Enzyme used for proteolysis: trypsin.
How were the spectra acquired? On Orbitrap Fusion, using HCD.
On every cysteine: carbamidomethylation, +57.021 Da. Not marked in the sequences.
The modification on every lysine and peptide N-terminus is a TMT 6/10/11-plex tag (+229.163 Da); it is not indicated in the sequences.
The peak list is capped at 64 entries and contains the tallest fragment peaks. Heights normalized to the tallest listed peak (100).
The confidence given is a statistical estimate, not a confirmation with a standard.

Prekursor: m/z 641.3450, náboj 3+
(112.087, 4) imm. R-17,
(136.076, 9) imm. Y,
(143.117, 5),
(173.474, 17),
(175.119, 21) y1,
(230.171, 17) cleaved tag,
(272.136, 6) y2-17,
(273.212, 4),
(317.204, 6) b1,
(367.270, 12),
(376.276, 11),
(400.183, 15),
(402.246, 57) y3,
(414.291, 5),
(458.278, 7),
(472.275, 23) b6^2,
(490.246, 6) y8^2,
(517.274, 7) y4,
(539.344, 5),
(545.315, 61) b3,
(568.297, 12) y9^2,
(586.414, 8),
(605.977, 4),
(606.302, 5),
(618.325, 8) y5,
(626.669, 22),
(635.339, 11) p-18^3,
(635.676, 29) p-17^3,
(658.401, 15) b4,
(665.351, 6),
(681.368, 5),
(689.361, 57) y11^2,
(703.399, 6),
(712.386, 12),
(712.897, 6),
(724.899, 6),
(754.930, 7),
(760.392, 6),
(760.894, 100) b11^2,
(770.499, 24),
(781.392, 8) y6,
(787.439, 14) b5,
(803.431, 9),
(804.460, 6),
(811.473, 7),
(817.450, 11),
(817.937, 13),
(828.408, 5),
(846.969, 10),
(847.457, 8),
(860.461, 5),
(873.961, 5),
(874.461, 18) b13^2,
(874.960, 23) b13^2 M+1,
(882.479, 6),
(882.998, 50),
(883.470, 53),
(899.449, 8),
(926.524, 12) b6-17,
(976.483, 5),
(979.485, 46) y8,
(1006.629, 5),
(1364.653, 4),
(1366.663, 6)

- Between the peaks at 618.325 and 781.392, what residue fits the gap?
  The two peaks differ by 163.067; this matches tyrosine (Y), residue mass 163.063.

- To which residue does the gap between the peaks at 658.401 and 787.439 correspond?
  A gap of 129.038 fits glutamate (E), residue mass 129.043.

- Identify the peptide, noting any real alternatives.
  SLDIERPTYTN(+0.98)LNR - confident, 99%

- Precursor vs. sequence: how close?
  Theory gives m/z 641.3442; the error is then +1.2 ppm.

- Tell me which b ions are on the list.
  b1, b3, b4, b5, b6, b11 and b13.

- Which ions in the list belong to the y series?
  y1, y3, y4, y5, y6, y8, y9 and y11.